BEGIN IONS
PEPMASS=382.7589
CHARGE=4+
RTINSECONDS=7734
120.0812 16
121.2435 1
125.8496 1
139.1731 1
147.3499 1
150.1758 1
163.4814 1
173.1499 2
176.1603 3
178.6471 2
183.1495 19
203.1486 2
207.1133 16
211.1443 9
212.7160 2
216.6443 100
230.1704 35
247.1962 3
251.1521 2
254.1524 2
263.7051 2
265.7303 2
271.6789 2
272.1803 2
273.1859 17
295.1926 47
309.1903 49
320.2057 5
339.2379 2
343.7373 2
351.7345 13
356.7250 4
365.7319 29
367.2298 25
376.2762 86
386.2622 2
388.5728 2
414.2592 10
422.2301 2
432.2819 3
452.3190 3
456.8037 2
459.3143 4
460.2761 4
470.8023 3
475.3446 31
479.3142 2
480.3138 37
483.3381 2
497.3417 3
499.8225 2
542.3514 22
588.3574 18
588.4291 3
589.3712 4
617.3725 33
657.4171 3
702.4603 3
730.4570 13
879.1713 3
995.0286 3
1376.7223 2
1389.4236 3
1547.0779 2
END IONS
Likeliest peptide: (tmt)-HIHIPLLVK(tmt) [confident, 99%]
Monoisotopic mass: 1527.0066 Da | Bond coverage: 8 of 8 | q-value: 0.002 | Source protein: Retinol dehydrogenase 14 (RDH14, Q9HBH5) | Residues: 257-265 | Protein's organism: Homo sapiens | Precursor neutral mass: 1527.006 Da
Annotated peaks:
183.1495  int(IP-CO)
211.1443  int(IP)
230.1704  cleaved tag
251.1521  int(IH)
309.1903  b3^2+
339.2379  a1
356.7250  b4-H2O^2+
365.7319  b4^2+
367.2298  b1
376.2762  y1
414.2592  b5^2+
452.3190  a2
470.8023  b6^2+
475.3446  y2
480.3138  b2
588.4291  y3
617.3725  b3
702.4603  a4
730.4570  b4

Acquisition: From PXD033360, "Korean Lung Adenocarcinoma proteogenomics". The sample under study is from Homo sapiens. The sample: material: lung tissue; clinical group: never-smoker lung adenocarcinoma without EGFR or ALK alteration; extract: tryptic peptides, high-pH reversed-phase fraction, global proteome; fraction: 6. Proteolysis was carried out with trypsin. The mass spectrometer used was Q Exactive, with HCD as the fragmentation method.